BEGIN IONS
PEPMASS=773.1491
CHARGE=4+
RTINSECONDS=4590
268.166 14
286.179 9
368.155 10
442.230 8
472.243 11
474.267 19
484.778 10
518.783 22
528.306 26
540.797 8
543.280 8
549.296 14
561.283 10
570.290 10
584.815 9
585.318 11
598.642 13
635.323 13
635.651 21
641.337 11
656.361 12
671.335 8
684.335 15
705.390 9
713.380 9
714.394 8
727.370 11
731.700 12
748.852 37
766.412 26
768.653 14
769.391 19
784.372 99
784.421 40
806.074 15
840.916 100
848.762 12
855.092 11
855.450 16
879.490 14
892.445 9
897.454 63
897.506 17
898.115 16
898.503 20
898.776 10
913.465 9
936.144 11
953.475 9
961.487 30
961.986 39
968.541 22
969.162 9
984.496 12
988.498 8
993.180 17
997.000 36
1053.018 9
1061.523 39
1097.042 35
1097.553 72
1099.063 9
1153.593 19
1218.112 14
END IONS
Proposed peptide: no confident match

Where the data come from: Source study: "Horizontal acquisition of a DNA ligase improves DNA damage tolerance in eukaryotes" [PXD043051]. Organism(s): Adineta vaga. Sample details: material: whole animal soluble protein extract. Proteolysis was carried out with trypsin. Source instrument: timsTOF Pro.